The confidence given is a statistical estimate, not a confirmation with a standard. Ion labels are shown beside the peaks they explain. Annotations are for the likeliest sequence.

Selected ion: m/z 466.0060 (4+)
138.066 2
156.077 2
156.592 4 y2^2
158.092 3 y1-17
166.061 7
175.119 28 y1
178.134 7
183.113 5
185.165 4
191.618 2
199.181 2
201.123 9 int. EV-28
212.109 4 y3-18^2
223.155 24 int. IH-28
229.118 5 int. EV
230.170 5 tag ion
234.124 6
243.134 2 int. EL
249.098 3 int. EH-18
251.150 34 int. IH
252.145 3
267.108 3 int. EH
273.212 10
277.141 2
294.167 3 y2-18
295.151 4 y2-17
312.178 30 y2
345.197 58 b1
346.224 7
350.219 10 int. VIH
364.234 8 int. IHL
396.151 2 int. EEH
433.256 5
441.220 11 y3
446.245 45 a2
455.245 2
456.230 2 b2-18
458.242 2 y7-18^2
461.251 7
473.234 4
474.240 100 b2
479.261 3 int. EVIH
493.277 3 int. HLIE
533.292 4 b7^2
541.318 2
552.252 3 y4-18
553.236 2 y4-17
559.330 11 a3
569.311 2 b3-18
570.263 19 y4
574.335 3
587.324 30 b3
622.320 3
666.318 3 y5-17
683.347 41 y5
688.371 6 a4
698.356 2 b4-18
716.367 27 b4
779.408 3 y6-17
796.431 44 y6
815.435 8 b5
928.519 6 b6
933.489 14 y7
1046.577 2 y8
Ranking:
1) [TMT6plex]-DELEVIHLIEEHR (high, 99%)
Error: +0.3 ppm | Share of listed intensity explained: 88% | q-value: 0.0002 | Organism: Homo sapiens | Precursor neutral mass: 1859.995 Da

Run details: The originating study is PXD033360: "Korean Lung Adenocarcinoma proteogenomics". The sample under study is from Homo sapiens. Recorded for this sample: material: lung tissue; clinical group: never-smoker lung adenocarcinoma without EGFR or ALK alteration; extract: tryptic peptides, high-pH reversed-phase fraction, global proteome; fraction: 13. Digestion of the proteins employed trypsin. Spectra were recorded on Q Exactive using HCD fragmentation.